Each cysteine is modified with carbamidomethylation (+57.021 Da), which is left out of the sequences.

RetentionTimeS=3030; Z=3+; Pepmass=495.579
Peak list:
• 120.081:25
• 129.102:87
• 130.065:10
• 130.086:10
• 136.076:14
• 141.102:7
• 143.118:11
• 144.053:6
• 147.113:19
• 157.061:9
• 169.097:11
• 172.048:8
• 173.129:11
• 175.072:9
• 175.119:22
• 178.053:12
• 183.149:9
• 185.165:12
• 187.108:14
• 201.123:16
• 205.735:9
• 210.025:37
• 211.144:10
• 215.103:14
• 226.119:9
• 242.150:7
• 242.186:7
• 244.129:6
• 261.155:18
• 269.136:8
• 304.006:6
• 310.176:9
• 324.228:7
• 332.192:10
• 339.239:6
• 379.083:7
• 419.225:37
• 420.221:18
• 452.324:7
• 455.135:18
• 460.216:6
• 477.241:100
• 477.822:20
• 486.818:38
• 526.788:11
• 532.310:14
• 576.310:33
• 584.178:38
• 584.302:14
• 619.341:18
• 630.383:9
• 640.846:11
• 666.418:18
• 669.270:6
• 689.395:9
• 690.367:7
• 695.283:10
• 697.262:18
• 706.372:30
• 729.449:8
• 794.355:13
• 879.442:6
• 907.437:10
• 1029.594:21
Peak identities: y1 +R 175.119, y4 +GST 420.221, y5 +G 477.241, y6 +V 576.310, y7 +L 689.395, b4 455.135, b5 +E 584.178, b6 +I 697.262, y5-17 460.216, a2 175.072, a6 669.270
Possible sequences:
* SDIDEIVLVGGSTR + an aluminium ion in place of three protons (+23.958 Da) (site open)	90%
Source protein: Endoplasmic reticulum chaperone BiP (HSPA5, P11021); Position in protein: 354-367; Protein's organism: Homo sapiens

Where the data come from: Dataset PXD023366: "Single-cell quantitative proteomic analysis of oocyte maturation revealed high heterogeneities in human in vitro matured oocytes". Organism: Homo sapiens. Sample conditions: material: oocyte (single cell); time: metaphase II; treatment: in vivo maturation. Enzymatic digestion was performed using trypsin. The spectra come from Q Exactive HF, and fragmentation was by HCD.